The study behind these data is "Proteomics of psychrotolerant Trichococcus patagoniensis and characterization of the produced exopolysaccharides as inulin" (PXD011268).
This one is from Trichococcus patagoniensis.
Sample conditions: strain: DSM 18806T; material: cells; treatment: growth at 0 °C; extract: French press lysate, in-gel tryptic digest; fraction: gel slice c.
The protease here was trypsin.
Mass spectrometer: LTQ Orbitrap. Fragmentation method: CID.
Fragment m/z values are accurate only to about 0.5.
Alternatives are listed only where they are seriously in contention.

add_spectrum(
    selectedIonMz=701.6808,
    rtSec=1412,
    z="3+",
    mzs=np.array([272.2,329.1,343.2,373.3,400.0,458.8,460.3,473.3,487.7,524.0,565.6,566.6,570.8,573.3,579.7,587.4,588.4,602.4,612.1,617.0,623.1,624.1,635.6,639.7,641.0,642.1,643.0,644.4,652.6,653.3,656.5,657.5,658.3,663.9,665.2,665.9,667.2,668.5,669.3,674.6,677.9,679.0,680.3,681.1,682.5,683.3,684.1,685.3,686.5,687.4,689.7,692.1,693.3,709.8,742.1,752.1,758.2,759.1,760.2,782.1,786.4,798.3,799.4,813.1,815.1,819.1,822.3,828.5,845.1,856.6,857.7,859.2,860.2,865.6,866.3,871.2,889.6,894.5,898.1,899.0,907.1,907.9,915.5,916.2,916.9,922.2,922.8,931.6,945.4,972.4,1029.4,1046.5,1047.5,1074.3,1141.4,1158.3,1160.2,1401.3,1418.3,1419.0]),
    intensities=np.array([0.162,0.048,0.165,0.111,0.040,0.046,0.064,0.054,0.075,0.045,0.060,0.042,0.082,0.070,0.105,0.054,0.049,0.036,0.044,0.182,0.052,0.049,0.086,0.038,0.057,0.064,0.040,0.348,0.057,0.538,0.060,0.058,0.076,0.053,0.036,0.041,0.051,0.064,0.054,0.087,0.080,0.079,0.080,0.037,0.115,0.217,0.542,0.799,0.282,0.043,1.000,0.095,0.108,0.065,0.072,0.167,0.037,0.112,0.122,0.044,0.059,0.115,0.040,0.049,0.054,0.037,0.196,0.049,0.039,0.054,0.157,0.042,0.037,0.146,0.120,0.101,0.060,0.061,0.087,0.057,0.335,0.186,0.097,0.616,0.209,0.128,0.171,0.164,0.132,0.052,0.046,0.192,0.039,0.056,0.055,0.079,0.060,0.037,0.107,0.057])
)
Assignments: y2 +PR = 272.2 | y3 +T = 373.3 | y4 +S = 460.3 | y6 +PQ = 685.3 | y6 2+ = 343.2 | y7 +L = 798.3 | y8 +M[Oxidation] = 945.4 | y11 2+ +TGE = 617.0 | b3 +QTV = 329.1 | b7 = 871.2 | b8 +T = 972.4 | b9 +G = 1029.4 | b10 2+ +E = 579.7 | b11 2+ +M[Oxidation] = 653.3 | b12 2+ +L = 709.8 | b14 2+ +PQ = 822.3 | b15 2+ +S = 866.3 | b16 2+ +T = 916.2 | b10-H2O 2+ = 570.8 | b11-H2O 2+ = 644.4 | y6 13C = 686.5 | y7 13C = 799.4
Candidates, best first:
- QTVHYLETGEM[Oxidation]LPQSTPR (0.99)
Calculated mass: 2102.0103 Da; Protein: tRNA-dihydrouridine synthase (C8U37_10335, A0A2T5IPA2); Position in protein: 239-256; Taxon: Trichococcus patagoniensis; Neutral mass: 2102.021 Da; Order not fixed by the main ion series: Q1-V3, H4-E7, P13-Q14, P17-R18